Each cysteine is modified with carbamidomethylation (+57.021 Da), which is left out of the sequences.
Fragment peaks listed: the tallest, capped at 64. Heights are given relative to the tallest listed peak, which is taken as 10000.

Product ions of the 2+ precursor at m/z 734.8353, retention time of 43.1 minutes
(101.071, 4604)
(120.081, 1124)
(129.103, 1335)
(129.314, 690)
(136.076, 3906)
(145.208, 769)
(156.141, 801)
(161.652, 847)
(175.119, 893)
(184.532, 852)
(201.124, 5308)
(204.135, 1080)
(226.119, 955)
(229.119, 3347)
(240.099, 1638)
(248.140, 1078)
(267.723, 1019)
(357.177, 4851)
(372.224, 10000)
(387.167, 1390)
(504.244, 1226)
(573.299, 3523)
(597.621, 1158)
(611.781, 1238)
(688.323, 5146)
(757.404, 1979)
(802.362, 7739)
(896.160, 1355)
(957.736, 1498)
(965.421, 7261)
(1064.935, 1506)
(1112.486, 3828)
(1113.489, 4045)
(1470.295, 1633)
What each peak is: [(204.135, "y(2)"), (372.224, "y(4)"), (573.299, "y(7)"), (688.323, "y(8)"), (802.362, "y(9)"), (965.421, "y(10)"), (1112.486, "y(11)"), (229.119, "b(2)"), (357.177, "b(3)"), (504.244, "b(4)"), (129.103, "y(1)-H2O"), (611.781, "y(12)-H2O²⁺"), (201.124, "a(2)"), (226.119, "int PAG"), (101.071, "immonium Q"), (120.081, "immonium F"), (136.076, "immonium Y"), (1113.489, "y(11) 13C")]
Best hit: VEQFYNDGGSPAGK (0.99)
Modified residues: none | Molecular formula: C64H93N17O23 | Monoisotopic mass: 1467.6630 Da | Bonds covered: 8 of 13 | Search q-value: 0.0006 | Stretches of unproven order: V1-E2, G8-S10, P11-A12, G13-K14

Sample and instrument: The sample analysed here came from Drosophila melanogaster. Proteomic analysis of sperm isolated from seminal vesicles of Drosophila melanogaster males to expand the sperm proteome. Sperm came from 7-day-old virgin and mated males, about 300 males pooled per replicate, with two biological replicates per condition planned. Conditions of this sample: strain: w1118; material: sperm from seminal vesicles; time: 7 days old; medium: cornmeal medium. The protease here was trypsin. For these measurements the instrument was Q Exactive.